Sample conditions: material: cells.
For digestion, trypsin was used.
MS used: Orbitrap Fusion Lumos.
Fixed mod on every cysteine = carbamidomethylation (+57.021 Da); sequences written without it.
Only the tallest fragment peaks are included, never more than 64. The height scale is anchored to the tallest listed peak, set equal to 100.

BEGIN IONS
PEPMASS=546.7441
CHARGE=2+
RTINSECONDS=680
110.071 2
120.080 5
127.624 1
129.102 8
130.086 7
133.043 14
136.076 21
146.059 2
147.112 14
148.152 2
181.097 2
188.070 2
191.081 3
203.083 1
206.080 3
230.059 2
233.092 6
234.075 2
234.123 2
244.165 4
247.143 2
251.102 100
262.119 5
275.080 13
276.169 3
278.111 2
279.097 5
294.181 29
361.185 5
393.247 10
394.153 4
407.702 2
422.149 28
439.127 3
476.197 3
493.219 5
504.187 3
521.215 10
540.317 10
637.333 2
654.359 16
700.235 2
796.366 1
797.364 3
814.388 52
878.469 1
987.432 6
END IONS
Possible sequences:
* DYCNFVFK, very strong
Mods: only the fixed ones | Calculated monoisotopic mass: 1091.4746 Da | Error: -0.9 ppm | Matched intensity: 87% | Residues whose order the peaks leave open: D1-Y2
Identified fragments: 147.112 [y1 +K] | 294.181 [y2 +F] | 393.247 [y3 +V] | 540.317 [y4 +F] | 654.359 [y5 +N] | 814.388 [y6 +C] | 407.702 [y6^2] | 279.097 [b2 +DY] | 439.127 [b3 +C] | 700.235 [b5 +NF] | 129.102 [y1-18] | 130.086 [y1-17] | 276.169 [y2-18] | 637.333 [y5-17] | 797.364 [y6-17] | 251.102 [a2] | 234.123 [NF-28 internal] | 247.143 [FV internal] | 262.119 [NF internal] | 275.080 [CN internal] | 361.185 [NFV internal] | 422.149 [CNF internal] | 521.215 [CNFV internal] | 120.080 [Imm-F] | 133.043 [Imm-C(cam)] | 136.076 [Imm-Y]